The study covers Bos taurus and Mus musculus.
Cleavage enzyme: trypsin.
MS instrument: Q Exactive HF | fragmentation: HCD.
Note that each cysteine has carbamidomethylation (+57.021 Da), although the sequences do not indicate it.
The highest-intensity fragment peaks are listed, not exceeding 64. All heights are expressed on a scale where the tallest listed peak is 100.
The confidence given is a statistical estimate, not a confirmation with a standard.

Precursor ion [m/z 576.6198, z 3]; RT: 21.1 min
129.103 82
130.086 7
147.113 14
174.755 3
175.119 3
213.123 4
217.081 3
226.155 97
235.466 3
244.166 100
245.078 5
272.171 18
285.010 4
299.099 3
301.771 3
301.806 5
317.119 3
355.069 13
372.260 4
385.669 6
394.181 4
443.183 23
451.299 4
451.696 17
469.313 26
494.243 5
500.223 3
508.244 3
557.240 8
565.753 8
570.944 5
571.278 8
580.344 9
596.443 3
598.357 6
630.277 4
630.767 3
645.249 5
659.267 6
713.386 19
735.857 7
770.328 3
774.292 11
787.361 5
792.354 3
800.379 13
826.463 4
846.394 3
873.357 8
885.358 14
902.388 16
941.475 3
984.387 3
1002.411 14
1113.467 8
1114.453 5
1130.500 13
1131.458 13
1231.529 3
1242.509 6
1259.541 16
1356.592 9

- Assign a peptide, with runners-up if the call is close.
  KEEREDDIDEPKPK
Assignment confidence: very strong, 99%

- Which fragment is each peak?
  - y1, 147.113
- y2, 244.166
- y3, 372.260
- y4, 469.313
- y5, 598.357
- y6, 713.386
- y7, 826.463
- y12++, 735.857
- y13++, 800.379
- b6, 787.361
- b6++, 394.181
- b7, 902.388
- b7++, 451.696
- b8++, 508.244
- b9, 1130.500
- b9++, 565.753
- b10, 1259.541
- b10++, 630.277
- b11, 1356.592
- y1-H2O, 129.103
- y1-NH3, 130.086
- y2-H2O, 226.155
- y5-H2O, 580.344
- b6-NH3, 770.328
- b6-NH3++, 385.669
- b7-NH3, 885.358
- b7-NH3++, 443.183
- b9-NH3, 1113.467
- b9-NH3++, 557.240
- b10-NH3, 1242.509
- precursor-NH3+++, 570.944
- internal ED-CO, 217.081
- internal ED, 245.078
- precursor-NH3+++ isotope, 571.278

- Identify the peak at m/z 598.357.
  That peak, m/z 598.357, is y5: the last 5 residues (EPKPK), charge 1+.